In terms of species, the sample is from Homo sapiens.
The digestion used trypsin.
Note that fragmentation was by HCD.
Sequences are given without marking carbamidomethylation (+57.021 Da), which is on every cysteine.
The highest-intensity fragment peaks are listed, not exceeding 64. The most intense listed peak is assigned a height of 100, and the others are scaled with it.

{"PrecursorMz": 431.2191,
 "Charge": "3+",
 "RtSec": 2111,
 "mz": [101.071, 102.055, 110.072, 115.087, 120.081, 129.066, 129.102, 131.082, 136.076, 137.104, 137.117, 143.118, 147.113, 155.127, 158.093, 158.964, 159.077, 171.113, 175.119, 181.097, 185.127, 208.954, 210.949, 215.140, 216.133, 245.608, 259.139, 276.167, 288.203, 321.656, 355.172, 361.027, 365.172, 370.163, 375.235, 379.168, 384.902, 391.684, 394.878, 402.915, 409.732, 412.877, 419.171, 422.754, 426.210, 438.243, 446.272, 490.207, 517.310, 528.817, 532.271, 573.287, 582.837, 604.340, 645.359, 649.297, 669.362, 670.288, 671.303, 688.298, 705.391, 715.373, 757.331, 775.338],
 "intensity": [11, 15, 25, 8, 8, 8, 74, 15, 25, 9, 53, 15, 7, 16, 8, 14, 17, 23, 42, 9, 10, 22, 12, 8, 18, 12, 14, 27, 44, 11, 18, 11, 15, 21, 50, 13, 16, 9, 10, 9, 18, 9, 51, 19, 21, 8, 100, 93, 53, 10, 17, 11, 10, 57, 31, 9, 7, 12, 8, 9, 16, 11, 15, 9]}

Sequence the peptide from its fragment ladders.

Precursor: m/z 431.2191; charge: 3+; neutral mass: 1290.635 Da.

y-ion series, C-terminus onward, starting at 19.018 (water plus a proton):
y1 175.119: +156.101 = R
y2 276.167: +101.048 = T
y3 375.235: +99.068 = V
y4 446.272: +71.037 = A
y5 517.310: +71.038 = A
y6 604.340: +87.030 = S
y7 705.391: +101.051 = T
MH+ exceeds the last y ion by 586.25, corresponding to residues left unassigned

The b ladder begins at 1.007 (a proton) and is read from the N-terminus:
b(n) 419.171: +418.164 = residues left unassigned
b(n) 490.207: +71.036 = A
b(n) 775.338: +285.131 = a gap, perhaps E + R, or V + W

b 490.207 plus y 705.391 differs from the neutral mass plus two protons by 97.05 = P

These steps get as far as {418.164}APTSAAVTR, leaving the gaps open.

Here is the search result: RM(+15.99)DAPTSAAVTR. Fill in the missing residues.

RM(+15.99)D weighs 418.163, for the gap of 418.164.
Whole peptide: calculated 1290.635 Da, measured 1290.635.

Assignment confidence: secure, 99%
Fragment annotation: y1 175.119, y2 276.167, y3 375.235, y4 446.272, y5 517.310, y6 604.340, y7 705.391, b3 419.171, b4 490.207, b4^2+ 245.608, b7 775.338, y1-17 158.093, y2-17 259.139, b3-64 355.172, b4-64 426.210, b7-18 757.331, b7-18^2+ 379.168, internal SA-28 131.082, internal AV-28 143.118, internal SA 159.077, internal AV 171.113